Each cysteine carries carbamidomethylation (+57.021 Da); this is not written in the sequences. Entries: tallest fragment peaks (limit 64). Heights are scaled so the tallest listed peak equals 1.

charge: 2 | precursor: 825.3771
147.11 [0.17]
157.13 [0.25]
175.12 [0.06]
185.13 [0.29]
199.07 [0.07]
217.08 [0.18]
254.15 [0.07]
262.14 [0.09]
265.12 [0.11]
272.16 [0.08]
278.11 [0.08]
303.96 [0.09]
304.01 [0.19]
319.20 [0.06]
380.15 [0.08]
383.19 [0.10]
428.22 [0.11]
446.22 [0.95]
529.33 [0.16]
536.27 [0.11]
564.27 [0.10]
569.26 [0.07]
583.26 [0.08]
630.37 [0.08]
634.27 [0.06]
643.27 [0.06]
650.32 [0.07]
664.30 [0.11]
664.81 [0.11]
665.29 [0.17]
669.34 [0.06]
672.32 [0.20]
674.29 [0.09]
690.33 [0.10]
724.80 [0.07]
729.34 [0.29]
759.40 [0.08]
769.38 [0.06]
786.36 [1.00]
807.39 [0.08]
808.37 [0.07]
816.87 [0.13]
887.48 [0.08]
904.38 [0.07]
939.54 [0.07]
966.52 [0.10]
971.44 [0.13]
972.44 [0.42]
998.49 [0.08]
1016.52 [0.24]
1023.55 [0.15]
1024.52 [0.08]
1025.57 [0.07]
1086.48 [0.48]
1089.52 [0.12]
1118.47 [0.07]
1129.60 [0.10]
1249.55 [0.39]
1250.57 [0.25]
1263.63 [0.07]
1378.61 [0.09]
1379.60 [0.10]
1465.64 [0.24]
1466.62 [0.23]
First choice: LASEYNWGGPEPSDK (near certain)
PTMs: none
Chemical formula: C73H104N18O26
Precursor error: +1.7 ppm
Matched intensity: 62%
Bonds covered: 11 of 14
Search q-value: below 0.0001
Order taken from the database: L1-A2, P10-E11, P12-S13
Labelled peaks: 147.11 is y1, 262.14 is y2, 446.22 is y4, 672.32 is y6, 729.34 is y7, 786.36 is y8, 972.44 is y9, 1086.48 is y10, 1249.55 is y11, 1378.61 is y12, 1465.64 is y13, 185.13 is b2, 272.16 is b3, 564.27 is b5, 428.22 is y4-H2O, 724.80 is y13-NH3 2+, 254.15 is b3-H2O, 383.19 is b4-H2O, 904.38 is b8-NH3, 157.13 is a2, 536.27 is a5, 816.87 is p-NH3 2+, 199.07 is internal SE-H2O, 217.08 is internal SE, 278.11 is internal YN, 380.15 is internal SEY, 1379.60 is y12 iso1

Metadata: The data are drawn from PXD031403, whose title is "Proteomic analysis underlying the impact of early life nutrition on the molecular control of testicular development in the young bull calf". Taxonomy: Bos taurus. The sample: material: testes parenchyma. The protein sample was treated with trypsin for digestion. The instrument in this experiment was Q Exactive; ions were fragmented by HCD.